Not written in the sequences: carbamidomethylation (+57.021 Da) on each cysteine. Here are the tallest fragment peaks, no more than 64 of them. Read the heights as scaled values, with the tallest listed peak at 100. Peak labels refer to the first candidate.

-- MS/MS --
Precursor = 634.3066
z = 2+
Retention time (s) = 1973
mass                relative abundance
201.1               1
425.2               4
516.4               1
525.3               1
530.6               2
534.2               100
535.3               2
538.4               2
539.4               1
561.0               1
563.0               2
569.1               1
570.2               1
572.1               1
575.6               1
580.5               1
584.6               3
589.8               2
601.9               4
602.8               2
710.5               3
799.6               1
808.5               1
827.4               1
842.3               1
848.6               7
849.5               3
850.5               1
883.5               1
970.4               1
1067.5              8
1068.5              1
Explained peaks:
1067.5  y9
534.2  y9^2
584.6  y10^2 +T
1068.5  y9+i
Likeliest peptide: VTPSSDEYELK
Assignment confidence: 85%
Chemical formula: C55H86N12O22
Calculated monoisotopic mass: 1266.5980 Da
Mass error: +0.5 ppm
Bond coverage: 2 of 10
Measured neutral mass: 1266.599 Da
Order not shown by the fragments: P3-K11

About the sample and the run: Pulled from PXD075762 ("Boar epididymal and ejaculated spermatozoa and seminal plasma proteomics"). Sample species: Sus scrofa domesticus. Experimental condition: strain: Pietrain; material: ejaculated spermatozoa; health: mature fertile; fraction: gel band 3; extract: SDS extraction, SDS-PAGE in-gel tryptic digest. Proteolysis was carried out with trypsin. The peptide ions were fragmented by CID; the mass spectrometer was LTQ Orbitrap Velos. The fragment scans are low resolution (about ±0.5 m/z).